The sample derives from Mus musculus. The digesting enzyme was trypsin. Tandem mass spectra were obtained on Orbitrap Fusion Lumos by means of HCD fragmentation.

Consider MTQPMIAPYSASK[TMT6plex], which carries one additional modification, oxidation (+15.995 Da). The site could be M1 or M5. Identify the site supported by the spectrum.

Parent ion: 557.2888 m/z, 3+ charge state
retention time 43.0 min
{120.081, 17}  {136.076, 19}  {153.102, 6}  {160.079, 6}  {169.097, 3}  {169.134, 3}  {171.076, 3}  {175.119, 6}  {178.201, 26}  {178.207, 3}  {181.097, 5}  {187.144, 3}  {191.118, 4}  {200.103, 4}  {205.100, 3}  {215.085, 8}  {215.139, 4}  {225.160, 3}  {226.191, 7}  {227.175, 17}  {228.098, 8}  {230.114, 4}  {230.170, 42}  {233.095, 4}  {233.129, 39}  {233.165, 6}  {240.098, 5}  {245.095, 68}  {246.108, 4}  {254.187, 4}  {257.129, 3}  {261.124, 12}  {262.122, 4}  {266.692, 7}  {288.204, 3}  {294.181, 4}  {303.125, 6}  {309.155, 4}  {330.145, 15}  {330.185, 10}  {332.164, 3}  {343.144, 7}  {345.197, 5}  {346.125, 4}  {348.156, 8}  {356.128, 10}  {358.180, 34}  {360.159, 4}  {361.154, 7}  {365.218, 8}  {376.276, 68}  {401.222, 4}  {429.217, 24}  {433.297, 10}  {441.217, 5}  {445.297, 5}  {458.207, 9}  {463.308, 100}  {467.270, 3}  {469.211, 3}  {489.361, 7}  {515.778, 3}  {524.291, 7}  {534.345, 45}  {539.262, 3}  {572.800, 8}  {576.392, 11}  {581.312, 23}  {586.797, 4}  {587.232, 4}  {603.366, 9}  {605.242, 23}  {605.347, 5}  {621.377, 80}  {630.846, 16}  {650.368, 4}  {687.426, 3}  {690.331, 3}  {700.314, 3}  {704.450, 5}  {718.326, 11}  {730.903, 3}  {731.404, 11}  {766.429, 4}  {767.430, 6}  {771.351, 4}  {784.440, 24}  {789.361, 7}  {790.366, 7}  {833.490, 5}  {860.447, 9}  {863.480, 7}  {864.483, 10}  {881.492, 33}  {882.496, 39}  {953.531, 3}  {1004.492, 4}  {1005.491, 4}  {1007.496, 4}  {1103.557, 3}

The site is M5, that is, MTQPM[Oxidation]IAPYSASK[TMT6plex]. M5 fits b2 at 233.095, b3 at 361.154 and b4 at 458.207; the alternative, M1, fails to.

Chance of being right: 98%
Annotation:
- immonium Y, 136.076
- int. AP, 169.097
- a2, 205.100
- b2-H2O, 215.085
- int. SAS-H2O, 228.098
- int. TQ, 230.114
- intact tag, 230.170
- b2, 233.095
- int. PY-CO, 233.129
- int. PM[Oxidation], 245.095
- int. SAS, 246.108
- int. PY, 261.124
- int. PYS-H2O, 330.145
- int. M[Oxidation]IA, 332.164
- b3-H2O, 343.144
- int. PYS, 348.156
- int. PM[Oxidation]I, 358.180
- b3, 361.154
- y1, 376.276
- int. PM[Oxidation]IA, 429.217
- y2-H2O, 445.297
- b4, 458.207
- y2, 463.308
- y3, 534.345
- b5-H2O, 587.232
- y4-H2O, 603.366
- b5, 605.242
- y4, 621.377
- a6, 690.331
- b6-H2O, 700.314
- b6, 718.326
- y5-H2O, 766.429
- b7-H2O, 771.351
- y5, 784.440
- b7, 789.361
- b7 13C, 790.366
- y6-H2O, 863.480
- y6, 881.492